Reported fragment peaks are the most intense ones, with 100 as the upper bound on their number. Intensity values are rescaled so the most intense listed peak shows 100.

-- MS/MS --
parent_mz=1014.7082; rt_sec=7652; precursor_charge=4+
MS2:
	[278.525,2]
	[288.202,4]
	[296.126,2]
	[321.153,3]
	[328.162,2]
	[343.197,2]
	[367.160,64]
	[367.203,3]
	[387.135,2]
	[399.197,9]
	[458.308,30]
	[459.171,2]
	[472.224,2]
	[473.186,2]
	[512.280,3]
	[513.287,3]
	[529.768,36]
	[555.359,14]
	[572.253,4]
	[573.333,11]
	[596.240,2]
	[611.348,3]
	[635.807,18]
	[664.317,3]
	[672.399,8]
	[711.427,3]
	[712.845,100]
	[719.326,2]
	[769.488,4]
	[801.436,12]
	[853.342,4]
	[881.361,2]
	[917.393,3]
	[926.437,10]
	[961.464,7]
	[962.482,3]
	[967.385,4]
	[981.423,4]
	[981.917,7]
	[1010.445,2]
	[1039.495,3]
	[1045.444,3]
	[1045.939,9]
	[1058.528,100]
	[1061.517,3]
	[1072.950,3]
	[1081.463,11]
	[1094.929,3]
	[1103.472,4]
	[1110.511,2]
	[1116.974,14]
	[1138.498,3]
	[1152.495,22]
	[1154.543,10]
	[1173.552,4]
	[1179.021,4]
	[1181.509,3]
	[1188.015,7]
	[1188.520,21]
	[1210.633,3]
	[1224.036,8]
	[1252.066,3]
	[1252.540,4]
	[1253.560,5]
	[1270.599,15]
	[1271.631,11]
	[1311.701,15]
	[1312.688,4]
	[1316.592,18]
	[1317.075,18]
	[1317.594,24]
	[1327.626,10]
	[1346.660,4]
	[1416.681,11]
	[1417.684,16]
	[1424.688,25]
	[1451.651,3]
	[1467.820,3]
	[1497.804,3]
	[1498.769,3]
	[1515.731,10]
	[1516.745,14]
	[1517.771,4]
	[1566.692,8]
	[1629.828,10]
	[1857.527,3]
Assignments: 288.202 y2 +LR | 458.308 y4 +GL | 573.333 y5 +D | 672.399 y6 +V | 801.436 y7 +E | 961.464 y8 +C[Carbamidomethyl] | 1058.528 y9 +P | 529.768 y9(2+) | 1173.552 y10 +D | 1270.599 y11 +P | 635.807 y11(2+) | 1327.626 y12 +G | 664.317 y12(2+) | 1424.688 y13 +P | 712.845 y13(2+) | 572.253 b5 | 719.326 b6 +F | 1451.651 b12 | 1566.692 b13 +D | 981.423 b16(2+) +EHE | 1045.939 b17(2+) +E | 1081.463 b18(2+) +A | 1116.974 b19(2+) +A | 1152.495 b20(2+) +A | 1188.015 b21(2+) +A | 1253.560 y11-17 | 1188.520 b10-17 | 1072.950 b18-17(2+) | 1179.021 b21-18(2+) | 1010.445 precursor-17(4+) | 367.160 PGPD internal | 387.135 PC[Carbamidomethyl]E internal | 473.186 DIDE internal | 981.917 b16(2+) 13C
Interpretation: VDIDEFDENKFVDEHEEAAAAAGEPGPDPC[Carbamidomethyl]EVDGLLR - 99%
Modifications: carbamidomethylation on C30
Elemental formula: C173H259N45O66S
Error: +0.6 ppm
Explained intensity: 65%
Bonds covered: 21 of 36
Protein match: Actin-related protein 2/3 complex subunit 5-like protein (Arpc5l, Q9D898)
Protein's organism: Mus musculus
Neutral mass: 4054.804 Da
Likely co-fragmented peptide: GAQAAIVVYDITNTDTFAR (2+, m/z 1013.52): 328.162 b4 | 399.197 b5 | 512.280 b6 | 611.348 b7

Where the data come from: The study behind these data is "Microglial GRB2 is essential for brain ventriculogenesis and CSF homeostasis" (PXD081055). The sample comes from Mus musculus. Experimental condition: material: whole brain; genotype: microglia-specific Grb2 knockout (Cx3cr1-Cre Grb2 fl/fl); health: hydrocephalus. Digested with trypsin. The mass spectrometer used was Q Exactive Plus, with HCD as the fragmentation method.